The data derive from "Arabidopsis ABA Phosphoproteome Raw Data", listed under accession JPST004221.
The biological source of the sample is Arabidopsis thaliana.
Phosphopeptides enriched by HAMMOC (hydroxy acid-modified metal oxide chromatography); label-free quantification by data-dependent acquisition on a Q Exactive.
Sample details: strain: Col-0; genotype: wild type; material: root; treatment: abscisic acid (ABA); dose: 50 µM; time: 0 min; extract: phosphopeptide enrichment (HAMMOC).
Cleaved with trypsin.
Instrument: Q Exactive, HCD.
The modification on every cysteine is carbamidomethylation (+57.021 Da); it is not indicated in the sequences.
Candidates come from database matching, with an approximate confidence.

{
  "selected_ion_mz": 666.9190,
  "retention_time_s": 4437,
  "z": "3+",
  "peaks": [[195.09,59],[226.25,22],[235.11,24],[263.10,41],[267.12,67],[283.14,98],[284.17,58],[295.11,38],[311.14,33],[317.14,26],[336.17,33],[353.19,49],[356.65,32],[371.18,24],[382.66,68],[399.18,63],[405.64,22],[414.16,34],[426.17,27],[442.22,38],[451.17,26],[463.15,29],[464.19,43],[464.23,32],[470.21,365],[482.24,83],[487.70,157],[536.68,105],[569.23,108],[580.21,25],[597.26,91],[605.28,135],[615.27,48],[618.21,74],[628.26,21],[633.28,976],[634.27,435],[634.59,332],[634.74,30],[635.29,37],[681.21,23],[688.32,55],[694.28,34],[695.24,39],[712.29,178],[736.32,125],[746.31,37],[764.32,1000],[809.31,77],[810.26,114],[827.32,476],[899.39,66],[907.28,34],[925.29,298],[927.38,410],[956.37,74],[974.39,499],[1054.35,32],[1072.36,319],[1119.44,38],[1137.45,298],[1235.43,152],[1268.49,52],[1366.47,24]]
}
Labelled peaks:
y2 +HK: 284.17
y3 +S[+79.9663]: 451.17
y4 +E: 580.21
y5 +D: 695.24
y6 +D: 810.26
y6^2: 405.64
y7 +D: 925.29
y7^2: 463.15
y8 +F: 1072.36
y8^2: 536.68
y9 +Y: 1235.43
y9^2: 618.21
y10 +M: 1366.47
b2 +HG: 195.09
b4 +GF: 399.18
b5 +A: 470.21
b6 +Y: 633.28
b6^2: 317.14
b7 +M: 764.32
b7^2: 382.66
b8 +Y: 927.38
b8^2: 464.19
y3-H3PO4: 353.19
y4-H3PO4: 482.24
y5-H3PO4: 597.26
y6-H3PO4: 712.29
y6-H3PO4^2: 356.65
y7-H3PO4: 827.32
y7-H2O: 907.28
y7-H3PO4^2: 414.16
y8-H3PO4: 974.39
y8-H2O: 1054.35
y8-H3PO4^2: 487.70
y9-H3PO4: 1137.45
y9-H3PO4^2: 569.23
y10-H3PO4: 1268.49
y10-H3PO4^2: 634.74
b6-H2O: 615.27
b7-H2O: 746.31
b14-H3PO4^2: 809.31
a4: 371.18
a5: 442.22
a6: 605.28
a7: 736.32
a8: 899.39
int AY: 235.11
int FD: 263.10
int YM-CO: 267.12
int YF-CO: 283.14
int YM: 295.11
int YF: 311.14
int YFD: 426.17
Likeliest peptide: HGGFAYMYFDDDES[+79.9663]HK
Match probability: 99%
Molecular formula: C86H112N21O31PS; Error: +3.0 ppm; Bond coverage: 12 of 15; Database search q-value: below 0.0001; Source protein: Ammonium transporter 1 member 1 (AMT1-1, P54144); Protein's organism: Arabidopsis thaliana; Order not shown by the fragments: H1-G2, G3-F4, H15-K16